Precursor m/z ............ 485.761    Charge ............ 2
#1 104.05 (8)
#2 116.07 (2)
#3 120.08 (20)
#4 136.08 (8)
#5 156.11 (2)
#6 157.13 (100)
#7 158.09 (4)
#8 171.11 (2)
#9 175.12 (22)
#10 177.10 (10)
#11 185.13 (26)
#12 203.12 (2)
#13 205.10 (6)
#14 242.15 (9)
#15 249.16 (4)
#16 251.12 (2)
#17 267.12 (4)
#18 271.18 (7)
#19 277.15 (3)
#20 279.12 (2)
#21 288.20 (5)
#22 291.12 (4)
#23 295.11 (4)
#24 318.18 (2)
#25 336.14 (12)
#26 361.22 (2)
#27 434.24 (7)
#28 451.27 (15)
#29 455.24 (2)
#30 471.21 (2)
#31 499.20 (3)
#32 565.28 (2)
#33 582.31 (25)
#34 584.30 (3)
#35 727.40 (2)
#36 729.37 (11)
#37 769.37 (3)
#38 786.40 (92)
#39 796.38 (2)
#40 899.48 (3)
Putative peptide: ALGFMYLR
Chance of being right: 99%
Modified residues: none
Calculated mass: 969.5106 Da
Intensity explained: 95%
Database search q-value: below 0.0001
Precursor neutral mass: 969.507 Da
Marked peaks: 104.05 (immonium M), 120.08 (immonium F), 136.08 (immonium Y), 157.13 (a2), 158.09 (y1-17), 171.11 (LG internal), 175.12 (y1), 177.10 (GF-28 internal), 185.13 (b2), 205.10 (GF internal), 242.15 (b3), 249.16 (YL-28 internal), 251.12 (FM-28 internal), 267.12 (MY-28 internal), 271.18 (y2-17), 277.15 (YL internal), 279.12 (FM internal), 288.20 (y2), 295.11 (MY internal), 318.18 (LGF internal), 336.14 (GFM internal), 434.24 (y3-17), 451.27 (y3), 499.20 (GFMY internal), 565.28 (y4-17), 582.31 (y4), 729.37 (y5), 769.37 (y6-17), 786.40 (y6), 899.48 (y7)

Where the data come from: The sample under study is from Drosophila melanogaster. The proteins underwent trypsin digestion. Which instrument and fragmentation? Q Exactive and HCD.